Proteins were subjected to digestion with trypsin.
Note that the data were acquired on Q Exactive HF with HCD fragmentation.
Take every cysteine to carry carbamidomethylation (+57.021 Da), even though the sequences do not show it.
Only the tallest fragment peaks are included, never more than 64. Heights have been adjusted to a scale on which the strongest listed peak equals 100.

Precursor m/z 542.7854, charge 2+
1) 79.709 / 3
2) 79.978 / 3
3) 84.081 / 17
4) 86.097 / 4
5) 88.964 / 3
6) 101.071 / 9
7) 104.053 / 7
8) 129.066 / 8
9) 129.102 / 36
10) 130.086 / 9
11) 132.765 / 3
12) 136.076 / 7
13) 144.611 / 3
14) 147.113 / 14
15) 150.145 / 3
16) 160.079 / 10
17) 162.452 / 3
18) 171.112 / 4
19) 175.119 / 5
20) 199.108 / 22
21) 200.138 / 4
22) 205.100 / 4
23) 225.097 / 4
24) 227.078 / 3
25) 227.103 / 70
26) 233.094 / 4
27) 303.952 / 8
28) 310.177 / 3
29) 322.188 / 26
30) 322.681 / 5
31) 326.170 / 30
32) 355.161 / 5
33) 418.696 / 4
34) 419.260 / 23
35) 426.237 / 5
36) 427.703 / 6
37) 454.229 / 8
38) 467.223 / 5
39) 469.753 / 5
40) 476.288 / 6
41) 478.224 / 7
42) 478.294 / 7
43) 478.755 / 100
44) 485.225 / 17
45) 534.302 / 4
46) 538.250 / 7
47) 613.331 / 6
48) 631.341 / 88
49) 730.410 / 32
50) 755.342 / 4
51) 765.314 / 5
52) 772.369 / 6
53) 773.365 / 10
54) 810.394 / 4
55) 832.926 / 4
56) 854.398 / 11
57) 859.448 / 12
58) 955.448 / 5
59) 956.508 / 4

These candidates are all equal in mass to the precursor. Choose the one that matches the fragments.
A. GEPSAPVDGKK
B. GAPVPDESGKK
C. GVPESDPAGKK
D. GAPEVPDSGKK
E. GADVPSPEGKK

Chosen: D (GAPEVPDSGKK).

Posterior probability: 0.99
Assigned peaks: {"478.755": "y9++", "631.341": "y6+", "227.103": "internal-PE", "129.102": "y1-H2O+", "730.410": "y7+", "326.170": "internal-PEV", "419.260": "y4+", "199.108": "internal-PE-CO", "84.081": "imm. K-NH3", "147.113": "y1+", "859.448": "y8+", "130.086": "y1-NH3+", "101.071": "a2+", "454.229": "b5+", "129.066": "b2+", "538.250": "internal-PEVPD", "613.331": "y6-H2O+", "469.753": "y9-H2O++", "355.161": "b4+", "426.237": "a5+", "956.508": "y9+"}